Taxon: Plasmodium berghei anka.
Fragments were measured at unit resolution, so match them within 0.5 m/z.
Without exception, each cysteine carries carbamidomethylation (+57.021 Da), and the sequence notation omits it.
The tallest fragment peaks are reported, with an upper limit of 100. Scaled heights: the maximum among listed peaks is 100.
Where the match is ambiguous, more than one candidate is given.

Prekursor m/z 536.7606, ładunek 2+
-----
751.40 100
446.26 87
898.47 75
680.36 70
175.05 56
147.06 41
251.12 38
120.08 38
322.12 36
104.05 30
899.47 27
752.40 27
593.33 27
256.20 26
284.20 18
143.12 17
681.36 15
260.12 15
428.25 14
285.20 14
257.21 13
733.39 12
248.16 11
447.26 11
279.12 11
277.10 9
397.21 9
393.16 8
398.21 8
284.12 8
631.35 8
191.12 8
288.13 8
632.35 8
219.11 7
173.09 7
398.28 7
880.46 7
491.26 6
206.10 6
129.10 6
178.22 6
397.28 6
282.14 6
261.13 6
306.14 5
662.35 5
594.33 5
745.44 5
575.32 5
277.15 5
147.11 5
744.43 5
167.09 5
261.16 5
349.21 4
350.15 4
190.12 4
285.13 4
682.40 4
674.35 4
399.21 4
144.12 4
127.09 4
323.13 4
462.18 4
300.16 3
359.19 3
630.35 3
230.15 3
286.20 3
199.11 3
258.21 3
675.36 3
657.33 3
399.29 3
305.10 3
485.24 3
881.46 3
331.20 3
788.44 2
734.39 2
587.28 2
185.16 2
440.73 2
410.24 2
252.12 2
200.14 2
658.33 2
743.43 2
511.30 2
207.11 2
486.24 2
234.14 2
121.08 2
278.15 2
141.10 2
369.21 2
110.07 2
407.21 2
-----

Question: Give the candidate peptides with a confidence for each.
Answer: GT[Phospho]KLAEAFR
Assignment confidence: good

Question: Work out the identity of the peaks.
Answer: 175.05 -> y1, 322.12 -> y2, 393.16 -> y3, 593.33 -> y5, 680.36 -> b6, 751.40 -> b7, 898.47 -> b8, 575.32 -> y5-H2O, 141.10 -> b2-H3PO4, 349.21 -> b3-H2O, 462.18 -> b4-H2O, 662.35 -> b6-H2O, 733.39 -> b7-H2O, 880.46 -> b8-H2O, 120.08 -> F immonium, 594.33 -> y5 13C, 681.36 -> b6 13C, 752.40 -> b7 13C, 899.47 -> b8 13C

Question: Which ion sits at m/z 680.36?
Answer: That's b6 at m/z 680.36, in other words the first 6 residues (GTKLAE), charge 1+.

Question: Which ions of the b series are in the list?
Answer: b6, b7 and b8.

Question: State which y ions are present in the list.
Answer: y1, y2, y3 and y5.